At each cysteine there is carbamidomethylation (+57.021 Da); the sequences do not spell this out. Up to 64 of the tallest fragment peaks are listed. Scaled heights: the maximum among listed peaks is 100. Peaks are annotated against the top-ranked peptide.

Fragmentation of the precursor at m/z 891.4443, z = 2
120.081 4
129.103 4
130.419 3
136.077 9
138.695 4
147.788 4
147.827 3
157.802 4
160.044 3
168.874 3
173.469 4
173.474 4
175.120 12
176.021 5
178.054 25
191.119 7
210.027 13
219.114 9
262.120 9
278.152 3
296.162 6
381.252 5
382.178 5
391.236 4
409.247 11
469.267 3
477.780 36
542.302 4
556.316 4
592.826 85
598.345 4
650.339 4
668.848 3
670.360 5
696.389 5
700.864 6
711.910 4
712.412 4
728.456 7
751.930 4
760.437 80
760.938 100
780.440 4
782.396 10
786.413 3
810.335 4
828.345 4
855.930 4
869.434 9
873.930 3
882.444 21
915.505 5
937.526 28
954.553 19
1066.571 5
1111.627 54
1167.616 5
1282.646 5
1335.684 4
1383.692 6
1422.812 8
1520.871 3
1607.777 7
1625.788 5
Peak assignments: 175.120 y1+ +R, 728.456 y6+, 954.553 y8+ +PE, 477.780 y8++, 542.302 y9++ +E, 592.826 y10++ +T, 650.339 y11++ +D, 700.864 y12++ +T, 782.396 y13++ +Y, 855.930 y14++ +F, 219.114 b2+ +AF, 382.178 b3+ +Y, 828.345 b7+, 1607.777 b14+, 598.345 y5-NH3+, 937.526 y8-NH3+, 469.267 y8-NH3++, 1066.571 y9-NH3+, 1167.616 y10-NH3+, 1282.646 y11-NH3+, 1383.692 y12-NH3+, 810.335 b7-H2O+, 191.119 a2+, 882.444 prec-H2O++, 120.081 immonium F, 136.077 immonium Y
Plausible peptides:
  AFYTDTEPEINAVRR 99%
Modifications: none
Precursor error: -0.2 ppm
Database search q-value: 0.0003
Taxon: Kuenenia stuttgartiensis
Measured neutral mass: 1780.874 Da

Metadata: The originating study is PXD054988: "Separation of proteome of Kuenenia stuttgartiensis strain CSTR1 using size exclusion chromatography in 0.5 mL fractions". This sample is of Candidatus Kuenenia stuttgartensis origin. Enzymatic digestion was performed using trypsin. MS instrument: Orbitrap Fusion | fragmentation: HCD.